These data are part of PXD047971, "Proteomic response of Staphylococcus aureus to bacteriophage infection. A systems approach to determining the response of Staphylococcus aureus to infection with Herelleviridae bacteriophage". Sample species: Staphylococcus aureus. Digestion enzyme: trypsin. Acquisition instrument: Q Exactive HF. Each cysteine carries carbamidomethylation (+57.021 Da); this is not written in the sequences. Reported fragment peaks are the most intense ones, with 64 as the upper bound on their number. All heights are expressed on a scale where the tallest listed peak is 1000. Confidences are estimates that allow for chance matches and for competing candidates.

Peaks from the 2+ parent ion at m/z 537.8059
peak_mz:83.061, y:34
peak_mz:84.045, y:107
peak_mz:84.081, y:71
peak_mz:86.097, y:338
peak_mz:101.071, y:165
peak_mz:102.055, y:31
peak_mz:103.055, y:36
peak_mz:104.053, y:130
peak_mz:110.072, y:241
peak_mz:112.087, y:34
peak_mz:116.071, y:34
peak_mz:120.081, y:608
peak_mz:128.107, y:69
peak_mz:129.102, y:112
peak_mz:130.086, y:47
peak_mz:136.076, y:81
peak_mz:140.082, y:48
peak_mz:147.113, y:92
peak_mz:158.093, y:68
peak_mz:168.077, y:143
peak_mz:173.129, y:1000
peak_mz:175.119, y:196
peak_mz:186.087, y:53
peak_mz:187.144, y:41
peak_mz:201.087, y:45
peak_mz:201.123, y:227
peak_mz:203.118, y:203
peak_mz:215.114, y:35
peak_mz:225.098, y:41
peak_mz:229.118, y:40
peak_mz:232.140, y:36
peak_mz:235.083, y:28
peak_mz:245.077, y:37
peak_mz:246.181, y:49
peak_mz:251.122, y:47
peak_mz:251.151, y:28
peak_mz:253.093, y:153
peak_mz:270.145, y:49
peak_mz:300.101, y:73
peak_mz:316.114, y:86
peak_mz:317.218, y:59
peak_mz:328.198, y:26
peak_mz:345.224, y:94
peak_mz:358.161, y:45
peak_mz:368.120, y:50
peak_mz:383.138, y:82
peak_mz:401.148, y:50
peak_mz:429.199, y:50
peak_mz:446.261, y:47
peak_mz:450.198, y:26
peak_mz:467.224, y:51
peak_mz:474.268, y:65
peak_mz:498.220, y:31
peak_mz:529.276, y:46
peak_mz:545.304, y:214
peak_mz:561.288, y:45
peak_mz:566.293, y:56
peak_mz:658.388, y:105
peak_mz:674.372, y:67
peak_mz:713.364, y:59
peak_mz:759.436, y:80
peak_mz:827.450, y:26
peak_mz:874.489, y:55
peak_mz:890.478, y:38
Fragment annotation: {"y1": 147.113, "y2": 246.181, "y3": 317.218, "y4": 446.261, "y5": 561.288, "y6": 674.372, "y8": 874.489, "b2": 201.123, "y1-H2O": 129.102, "y1-NH3": 130.086, "b3-H2O": 270.145, "a2": 173.129, "internal DEA": 316.114, "internal IDE": 358.161, "internal IDEA": 429.199, "immonium E-H2O": 84.045, "immonium K-NH3": 84.081, "immonium L/I": 86.097, "immonium E": 102.055}
Rank 1: TVSIIDEAVK, confident, 98%
Mods: none | Formula: C47H83N11O17 | Precursor neutral mass: 1073.597 Da | Peptide ends: one end was not made by the enzyme | Order not shown by the fragments: T1-V2, S3-I4